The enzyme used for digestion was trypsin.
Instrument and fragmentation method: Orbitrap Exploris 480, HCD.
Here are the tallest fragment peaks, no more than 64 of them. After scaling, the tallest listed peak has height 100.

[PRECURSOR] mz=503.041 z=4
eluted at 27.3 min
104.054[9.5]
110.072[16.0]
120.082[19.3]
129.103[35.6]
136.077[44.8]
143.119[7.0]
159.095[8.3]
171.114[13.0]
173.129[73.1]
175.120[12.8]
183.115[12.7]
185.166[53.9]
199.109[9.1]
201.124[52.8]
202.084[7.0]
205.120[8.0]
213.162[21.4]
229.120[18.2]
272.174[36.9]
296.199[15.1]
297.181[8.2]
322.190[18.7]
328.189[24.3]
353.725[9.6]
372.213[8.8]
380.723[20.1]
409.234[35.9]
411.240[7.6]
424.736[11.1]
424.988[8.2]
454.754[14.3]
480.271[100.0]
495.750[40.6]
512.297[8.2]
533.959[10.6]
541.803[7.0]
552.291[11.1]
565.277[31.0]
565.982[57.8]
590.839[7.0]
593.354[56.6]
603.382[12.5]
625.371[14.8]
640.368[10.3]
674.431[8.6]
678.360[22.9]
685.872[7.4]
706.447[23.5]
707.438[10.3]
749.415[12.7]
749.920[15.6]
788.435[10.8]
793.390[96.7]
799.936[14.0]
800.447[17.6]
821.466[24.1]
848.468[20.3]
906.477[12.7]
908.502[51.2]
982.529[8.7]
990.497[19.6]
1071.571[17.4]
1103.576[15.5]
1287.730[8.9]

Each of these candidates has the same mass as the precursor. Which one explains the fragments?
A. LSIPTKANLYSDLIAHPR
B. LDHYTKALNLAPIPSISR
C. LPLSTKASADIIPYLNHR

Option A. Looking at matched b and y ions, we get 19 for A, 2 for B and 3 for C.

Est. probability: 99%
Fragment ions: y1 at 175.120, y2 at 272.174, y3 at 409.234, y3++ at 205.120, y4 at 480.271, y5 at 593.354, y5++ at 297.181, y6 at 706.447, y6++ at 353.725, y7 at 821.466, y7++ at 411.240, y8 at 908.502, y8++ at 454.754, y9 at 1071.571, y13++ at 749.415, y14++ at 799.936, y15++ at 848.468, y15+++ at 565.982, y15++++ at 424.736, b2 at 201.124, b2-H2O at 183.115, b3-H2O at 296.199, a2 at 173.129, PT-CO internal at 171.114, PT internal at 199.109, DL internal at 229.120, PTKANL internal at 625.371, imm. H at 110.072, imm. Y at 136.077, y15++++ isotope at 424.988, y13++ isotope at 749.920
Likely interfering peptide: VIDLGADFR (2+, m/z 503.27): b2 at 213.162, y2 at 322.190, b3 at 328.189, y5 at 565.277, y6 at 678.360, y7 at 793.390, y8 at 906.477